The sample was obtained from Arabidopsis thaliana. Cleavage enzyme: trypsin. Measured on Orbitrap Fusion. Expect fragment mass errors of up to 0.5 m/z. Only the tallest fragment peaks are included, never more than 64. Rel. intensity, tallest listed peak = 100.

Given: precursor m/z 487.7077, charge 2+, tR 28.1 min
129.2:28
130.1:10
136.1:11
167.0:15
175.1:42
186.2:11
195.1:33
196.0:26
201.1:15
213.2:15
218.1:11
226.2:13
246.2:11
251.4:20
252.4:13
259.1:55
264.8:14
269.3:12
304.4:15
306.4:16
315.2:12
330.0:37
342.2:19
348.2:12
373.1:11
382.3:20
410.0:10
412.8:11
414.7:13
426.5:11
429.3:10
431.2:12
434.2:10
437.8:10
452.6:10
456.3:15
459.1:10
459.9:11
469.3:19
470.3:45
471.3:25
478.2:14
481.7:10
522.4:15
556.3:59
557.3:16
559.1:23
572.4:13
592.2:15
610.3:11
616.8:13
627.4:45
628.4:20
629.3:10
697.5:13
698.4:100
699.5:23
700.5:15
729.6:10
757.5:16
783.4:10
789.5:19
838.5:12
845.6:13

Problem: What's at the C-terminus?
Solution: Arginine (R).

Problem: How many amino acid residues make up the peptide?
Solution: 8 residues long.

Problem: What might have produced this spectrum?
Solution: EM(+15.99)AASYMR
Certainty: secure, 99%

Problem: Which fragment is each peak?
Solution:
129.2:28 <none>
130.1:10 <none>
136.1:11 <immonium Y>
167.0:15 <none>
175.1:42 <y1>
186.2:11 <none>
195.1:33 <none>
196.0:26 <none>
201.1:15 <none>
213.2:15 <none>
218.1:11 <none>
226.2:13 <none>
246.2:11 <none>
251.4:20 <none>
252.4:13 <none>
259.1:55 <b2-H2O>
264.8:14 <none>
269.3:12 <none>
304.4:15 <none>
306.4:16 <none>
315.2:12 <none>
330.0:37 <none>
342.2:19 <none>
348.2:12 <b3>
373.1:11 <none>
382.3:20 <none>
410.0:10 <none>
412.8:11 <none>
414.7:13 <none>
426.5:11 <none>
429.3:10 <none>
431.2:12 <none>
434.2:10 <none>
437.8:10 <none>
452.6:10 <none>
456.3:15 <none>
459.1:10 <none>
459.9:11 <none>
469.3:19 <y3>
470.3:45 <none>
471.3:25 <none>
478.2:14 <none>
481.7:10 <none>
522.4:15 <none>
556.3:59 <y4>
557.3:16 <y4 isotope>
559.1:23 <none>
572.4:13 <none>
592.2:15 <none>
610.3:11 <y5-NH3>
616.8:13 <none>
627.4:45 <y5>
628.4:20 <y5 isotope>
629.3:10 <none>
697.5:13 <none>
698.4:100 <y6>
699.5:23 <y6 isotope>
700.5:15 <none>
729.6:10 <none>
757.5:16 <none>
783.4:10 <none>
789.5:19 <none>
838.5:12 <none>
845.6:13 <y7>